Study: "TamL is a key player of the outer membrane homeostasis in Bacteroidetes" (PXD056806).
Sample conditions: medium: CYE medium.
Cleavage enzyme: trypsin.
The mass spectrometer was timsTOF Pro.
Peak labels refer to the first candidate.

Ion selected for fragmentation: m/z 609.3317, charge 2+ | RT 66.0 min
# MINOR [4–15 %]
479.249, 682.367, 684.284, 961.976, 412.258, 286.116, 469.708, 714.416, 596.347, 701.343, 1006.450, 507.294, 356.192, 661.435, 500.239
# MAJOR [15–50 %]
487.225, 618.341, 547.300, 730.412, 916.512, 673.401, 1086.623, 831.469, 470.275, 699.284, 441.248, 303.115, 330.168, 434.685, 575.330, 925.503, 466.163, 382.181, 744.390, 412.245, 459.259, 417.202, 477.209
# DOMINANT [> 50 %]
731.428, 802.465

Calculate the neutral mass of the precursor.
Neutral mass = 2 × (m/z − 1.00728) = 1216.649 Da.

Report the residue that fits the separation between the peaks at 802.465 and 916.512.
A difference of 114.047 is observed; it matches asparagine (N), residue mass 114.043.

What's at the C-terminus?
Residue: lysine (K).

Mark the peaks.
ion	m/z
y5	547.300
y6 +A	618.341
y7 +I	731.428
y8 +A	802.465
y9 +N	916.512
y11 +GL	1086.623
b5	487.225
y7-NH3	714.416
GLNA internal	356.192

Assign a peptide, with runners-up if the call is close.
MGLNAIAAIESK
Confidence: 99%

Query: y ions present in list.
y5, y6, y7, y8, y9 and y11.

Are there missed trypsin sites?
The peptide contains none.

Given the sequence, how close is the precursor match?
Error in ppm: +0.2 (calculated m/z 609.3316).